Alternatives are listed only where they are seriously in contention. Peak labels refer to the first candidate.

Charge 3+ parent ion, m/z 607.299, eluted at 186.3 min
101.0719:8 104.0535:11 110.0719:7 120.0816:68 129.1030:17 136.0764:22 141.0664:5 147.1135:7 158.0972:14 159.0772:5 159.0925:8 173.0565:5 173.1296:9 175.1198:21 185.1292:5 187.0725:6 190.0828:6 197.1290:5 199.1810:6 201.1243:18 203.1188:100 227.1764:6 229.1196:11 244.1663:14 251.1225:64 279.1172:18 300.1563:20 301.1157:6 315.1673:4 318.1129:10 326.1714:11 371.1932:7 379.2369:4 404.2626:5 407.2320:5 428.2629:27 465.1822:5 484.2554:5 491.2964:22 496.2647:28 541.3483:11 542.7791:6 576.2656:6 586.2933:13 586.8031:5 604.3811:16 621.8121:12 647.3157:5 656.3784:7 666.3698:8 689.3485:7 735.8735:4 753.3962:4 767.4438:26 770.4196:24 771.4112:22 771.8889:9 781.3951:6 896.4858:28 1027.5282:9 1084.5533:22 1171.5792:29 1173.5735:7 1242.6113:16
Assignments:
104.05,immonium M
120.08,immonium F
136.08,immonium Y
141.07,AS-H2O internal
159.08,AS internal
173.13,LS-CO internal
175.12,y(1)
185.13,IA internal
187.07,AD internal
201.12,LS internal
229.12,DI internal
251.12,a(2)
279.12,b(2)
300.16,ADI internal
318.11,MAD internal
371.19,ADIA internal
404.26,y(3)
465.18,b(4)
491.30,y(4)
542.78,y(9)²⁺
586.29,y(10)²⁺
604.38,y(5)
621.81,y(11)²⁺
735.87,y(13)²⁺
767.44,y(6)
896.49,y(7)
1027.53,y(8)
1084.55,y(9)
1171.58,y(10)
1242.61,y(11)
Sequence: FMADIASGMEYLSTKR (prob. 99%)
Modifications: none
Formula: C79H126N20O25S2
Calculated mass: 1818.8644 Da
Intensity explained: 55%
From protein: Tyrosine-protein kinase receptor UFO (AXL, P30530)

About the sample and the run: Sample origin: Homo sapiens. Enzymatic digestion was performed using trypsin. Spectra were acquired by HCD fragmentation.